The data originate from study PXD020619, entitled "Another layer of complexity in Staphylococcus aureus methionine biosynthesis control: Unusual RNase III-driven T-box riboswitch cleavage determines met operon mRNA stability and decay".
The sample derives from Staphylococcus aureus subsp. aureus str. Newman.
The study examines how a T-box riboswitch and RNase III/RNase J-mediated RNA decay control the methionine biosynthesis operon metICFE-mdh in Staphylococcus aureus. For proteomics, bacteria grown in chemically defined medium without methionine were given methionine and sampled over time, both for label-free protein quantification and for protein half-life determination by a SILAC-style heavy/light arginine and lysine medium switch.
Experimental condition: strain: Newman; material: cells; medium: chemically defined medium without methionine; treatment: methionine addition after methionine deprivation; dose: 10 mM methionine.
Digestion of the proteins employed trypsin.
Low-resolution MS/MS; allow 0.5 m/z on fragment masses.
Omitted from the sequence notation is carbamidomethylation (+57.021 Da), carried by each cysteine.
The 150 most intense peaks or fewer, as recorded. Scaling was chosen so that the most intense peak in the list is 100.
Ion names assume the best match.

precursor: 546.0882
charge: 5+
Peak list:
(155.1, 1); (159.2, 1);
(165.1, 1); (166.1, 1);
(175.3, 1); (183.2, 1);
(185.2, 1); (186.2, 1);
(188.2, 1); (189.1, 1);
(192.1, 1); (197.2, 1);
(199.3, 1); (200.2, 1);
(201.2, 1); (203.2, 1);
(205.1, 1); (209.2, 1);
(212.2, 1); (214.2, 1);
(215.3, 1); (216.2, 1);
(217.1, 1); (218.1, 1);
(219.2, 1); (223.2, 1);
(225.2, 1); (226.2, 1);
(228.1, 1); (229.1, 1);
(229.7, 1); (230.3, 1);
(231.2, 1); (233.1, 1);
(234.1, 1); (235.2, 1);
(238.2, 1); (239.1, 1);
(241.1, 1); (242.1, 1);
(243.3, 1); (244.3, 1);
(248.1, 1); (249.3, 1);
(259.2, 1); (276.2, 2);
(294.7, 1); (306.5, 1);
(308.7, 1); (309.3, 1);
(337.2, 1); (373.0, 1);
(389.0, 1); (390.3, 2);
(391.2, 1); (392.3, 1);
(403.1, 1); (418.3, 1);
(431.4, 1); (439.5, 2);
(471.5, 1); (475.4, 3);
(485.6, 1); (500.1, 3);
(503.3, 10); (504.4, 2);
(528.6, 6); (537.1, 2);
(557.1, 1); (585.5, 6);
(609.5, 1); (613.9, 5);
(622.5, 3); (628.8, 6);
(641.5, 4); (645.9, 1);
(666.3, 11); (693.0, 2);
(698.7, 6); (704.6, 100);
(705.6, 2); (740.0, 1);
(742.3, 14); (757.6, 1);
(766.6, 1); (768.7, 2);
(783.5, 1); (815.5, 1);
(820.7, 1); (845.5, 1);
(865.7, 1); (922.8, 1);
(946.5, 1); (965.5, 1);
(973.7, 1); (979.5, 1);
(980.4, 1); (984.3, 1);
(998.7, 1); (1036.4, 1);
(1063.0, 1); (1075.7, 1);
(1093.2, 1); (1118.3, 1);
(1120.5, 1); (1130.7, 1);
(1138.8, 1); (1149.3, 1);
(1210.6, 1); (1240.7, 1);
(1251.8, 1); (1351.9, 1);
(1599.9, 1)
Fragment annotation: 475.4: a4; 503.3: b4; 504.4: b4+i; 666.3: y16^3; 704.6: y17^3; 742.3: y18^3
Likeliest peptide: FQNIIDIEHQLK[+8.0142]EHQGDLEYLK[+8.0142]
Match confidence: 90%
Competing matches: none in contention
Calculated monoisotopic mass: 2725.4046 Da; Intensity explained: 65%; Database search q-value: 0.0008; From protein: Carbamoyl phosphate synthase large chain (carB, A6QGA4); Species: Staphylococcus aureus; Measured neutral mass: 2725.405 Da